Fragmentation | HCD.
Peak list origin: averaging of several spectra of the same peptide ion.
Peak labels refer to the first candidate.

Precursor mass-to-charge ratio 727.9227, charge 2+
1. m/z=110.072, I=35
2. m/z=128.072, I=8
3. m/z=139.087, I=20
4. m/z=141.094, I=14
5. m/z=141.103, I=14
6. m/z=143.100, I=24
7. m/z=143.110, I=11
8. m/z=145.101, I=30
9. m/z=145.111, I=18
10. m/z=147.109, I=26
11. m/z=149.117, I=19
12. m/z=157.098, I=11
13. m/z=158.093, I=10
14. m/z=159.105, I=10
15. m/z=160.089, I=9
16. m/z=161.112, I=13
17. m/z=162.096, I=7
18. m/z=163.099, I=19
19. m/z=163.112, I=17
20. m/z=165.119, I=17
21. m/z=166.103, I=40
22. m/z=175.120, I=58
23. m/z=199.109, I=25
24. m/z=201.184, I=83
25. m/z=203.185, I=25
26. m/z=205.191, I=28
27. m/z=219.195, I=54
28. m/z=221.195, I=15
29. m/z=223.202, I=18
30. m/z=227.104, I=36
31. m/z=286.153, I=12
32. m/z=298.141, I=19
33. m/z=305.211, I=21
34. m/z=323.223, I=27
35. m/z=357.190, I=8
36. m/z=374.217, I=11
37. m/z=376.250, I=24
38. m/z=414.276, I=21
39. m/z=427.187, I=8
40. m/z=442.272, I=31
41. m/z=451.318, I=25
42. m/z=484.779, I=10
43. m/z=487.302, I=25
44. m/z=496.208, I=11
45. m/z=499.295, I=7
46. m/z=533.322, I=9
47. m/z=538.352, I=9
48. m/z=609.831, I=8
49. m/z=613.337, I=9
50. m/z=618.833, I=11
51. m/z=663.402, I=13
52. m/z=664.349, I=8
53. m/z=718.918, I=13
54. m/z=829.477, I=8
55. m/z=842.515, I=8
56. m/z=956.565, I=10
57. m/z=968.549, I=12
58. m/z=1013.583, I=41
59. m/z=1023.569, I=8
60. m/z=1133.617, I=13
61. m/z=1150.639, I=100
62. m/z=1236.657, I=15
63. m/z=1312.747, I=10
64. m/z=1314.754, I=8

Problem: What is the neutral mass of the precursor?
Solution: Computed: 1453.831 Da. Method: (m/z − 1.00728) × 2.

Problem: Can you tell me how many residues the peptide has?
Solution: Residues: 10.

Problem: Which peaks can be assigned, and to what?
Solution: 110.07 is imm. H | 158.09 is y1-NH3 | 175.12 is y1 | 286.15 is y2-NH3 | 305.21 is intact tag | 357.19 is y3-NH3 | 374.22 is y3 | 414.28 is a1 | 442.27 is b1 | 484.78 is b6++ | 487.30 is y4 | 499.30 is b2 | 613.34 is b3 | 718.92 is parent-H2O++ | 842.52 is y7 | 956.57 is y8 | 968.55 is b6 | 1013.58 is y9

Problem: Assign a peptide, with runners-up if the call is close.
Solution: [iTRAQ8plex]-HGNILEIAQR
Certainty: secure, 99%
Runners-up: none

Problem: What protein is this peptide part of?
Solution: Bifunctional polymyxin resistance protein ArnA (arnA, P77398), residues 182 to 191.

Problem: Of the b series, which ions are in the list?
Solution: b1, b2, b3 and b6.